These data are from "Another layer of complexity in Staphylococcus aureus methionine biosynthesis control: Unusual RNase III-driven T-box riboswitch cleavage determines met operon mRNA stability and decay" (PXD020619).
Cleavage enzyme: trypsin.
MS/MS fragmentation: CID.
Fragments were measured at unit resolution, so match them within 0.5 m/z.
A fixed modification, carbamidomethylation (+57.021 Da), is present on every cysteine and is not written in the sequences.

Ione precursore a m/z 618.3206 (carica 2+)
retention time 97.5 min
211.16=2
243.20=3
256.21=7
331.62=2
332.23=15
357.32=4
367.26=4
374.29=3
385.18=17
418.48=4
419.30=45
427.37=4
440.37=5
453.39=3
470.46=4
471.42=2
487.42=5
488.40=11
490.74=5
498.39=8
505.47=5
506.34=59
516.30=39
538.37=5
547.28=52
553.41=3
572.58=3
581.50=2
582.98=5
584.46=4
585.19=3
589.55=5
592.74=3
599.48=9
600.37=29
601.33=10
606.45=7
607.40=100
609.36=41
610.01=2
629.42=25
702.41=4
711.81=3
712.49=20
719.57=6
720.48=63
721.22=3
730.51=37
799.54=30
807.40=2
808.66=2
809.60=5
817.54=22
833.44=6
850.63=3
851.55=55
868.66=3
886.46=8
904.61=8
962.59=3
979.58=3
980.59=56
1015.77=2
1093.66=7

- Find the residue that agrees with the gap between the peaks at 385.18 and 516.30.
  The spacing of 131.12 matches methionine (M), whose residue mass is 131.04.

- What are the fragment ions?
    256.21 b3
  332.23 y2
  357.32 a4
  367.26 b4-H2O
  385.18 b4
  419.30 y3
  488.40 y4-H2O or a5
  498.39 b5-H2O
  506.34 y4
  516.30 b5
  547.28 y9 2+
  582.98 y10 2+
  607.40 y5
  609.36 parent-H2O 2+
  629.42 b6
  712.49 b7-H2O
  720.48 y6
  730.51 b7
  799.54 b8-H2O
  817.54 b8
  833.44 y7-H2O
  851.55 y7
  886.46 b9-H2O
  904.61 b9
  962.59 y8-H2O
  980.59 y8
  1093.66 y9

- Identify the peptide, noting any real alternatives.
  1. AAIEMLTSSFR(+10)	near certain

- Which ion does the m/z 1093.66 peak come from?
  The ion y9 accounts for m/z 1093.66: the last 9 residues (IEMLTSSFR), charge 1+.